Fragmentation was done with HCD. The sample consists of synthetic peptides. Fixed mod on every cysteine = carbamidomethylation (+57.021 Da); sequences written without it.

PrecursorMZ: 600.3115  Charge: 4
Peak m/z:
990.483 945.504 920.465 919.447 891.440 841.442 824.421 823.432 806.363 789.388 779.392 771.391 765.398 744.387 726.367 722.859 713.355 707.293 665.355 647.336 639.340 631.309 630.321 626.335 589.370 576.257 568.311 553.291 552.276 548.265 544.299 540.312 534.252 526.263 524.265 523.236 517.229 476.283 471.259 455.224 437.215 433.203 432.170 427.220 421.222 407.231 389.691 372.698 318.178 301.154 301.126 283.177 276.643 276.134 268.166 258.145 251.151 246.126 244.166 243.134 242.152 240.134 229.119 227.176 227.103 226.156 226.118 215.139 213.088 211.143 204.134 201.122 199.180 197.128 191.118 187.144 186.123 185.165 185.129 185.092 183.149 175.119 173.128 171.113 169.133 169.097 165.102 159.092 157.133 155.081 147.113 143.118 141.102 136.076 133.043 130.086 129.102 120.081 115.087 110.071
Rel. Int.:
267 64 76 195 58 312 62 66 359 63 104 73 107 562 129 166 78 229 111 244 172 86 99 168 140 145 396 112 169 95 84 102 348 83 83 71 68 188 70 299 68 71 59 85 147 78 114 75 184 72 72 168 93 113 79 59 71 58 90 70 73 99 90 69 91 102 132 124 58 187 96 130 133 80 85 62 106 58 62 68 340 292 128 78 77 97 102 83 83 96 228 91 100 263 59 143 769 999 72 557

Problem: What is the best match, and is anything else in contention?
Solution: FQYHMVIAPGKGDIPPLTDNGK - 99%

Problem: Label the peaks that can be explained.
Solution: 110.071 is imm H, 120.081 is imm F, 129.102 is y1-H2O, 130.086 is y1-NH3, 136.076 is imm Y, 141.102 is internal AP-CO, 147.113 is y1, 155.081 is internal PG, 157.133 is internal IA-CO, 169.097 is internal AP, 183.149 is internal IP-CO, 185.129 is internal IA, 186.123 is y2-H2O, 187.144 is internal LT-CO, 197.128 is internal LT-H2O, 201.122 is internal DI-CO, 204.134 is y2, 211.143 is internal IP, 215.139 is internal LT, 226.118 is internal APG, 229.119 is internal DI, 276.134 is b2, 283.177 is internal PGK, 301.126 is internal YH, 301.154 is y3-NH3, 318.178 is y3, 372.698 is y7^2, 421.222 is y8^2, 427.220 is internal PLTD, 432.170 is internal YHM, 433.203 is y4, 455.224 is internal PGKGD, 517.229 is y5-NH3, 534.252 is y5, 552.276 is b15^3, 568.311 is internal PGKGDI, 576.257 is b4, 647.336 is y6, 707.293 is b5, 722.859 is b13^2, 726.367 is y7-H2O, 744.387 is y7, 779.392 is b14^2, 806.363 is b6, 823.432 is y8-H2O, 824.421 is y8-NH3, 841.442 is y8, 919.447 is b7, 990.483 is b8

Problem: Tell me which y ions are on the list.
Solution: y1, y2, y3, y4, y5, y6, y7 and y8.

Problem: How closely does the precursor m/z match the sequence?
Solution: Referenced to the computed m/z of 600.3111, the error is +0.7 ppm.

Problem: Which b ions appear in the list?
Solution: b2, b4, b5, b6, b7, b8, b13, b14 and b15.

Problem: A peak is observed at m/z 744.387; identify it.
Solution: The signal at m/z 744.387 corresponds to y7, namely the last 7 residues (PLTDNGK), charge 1+.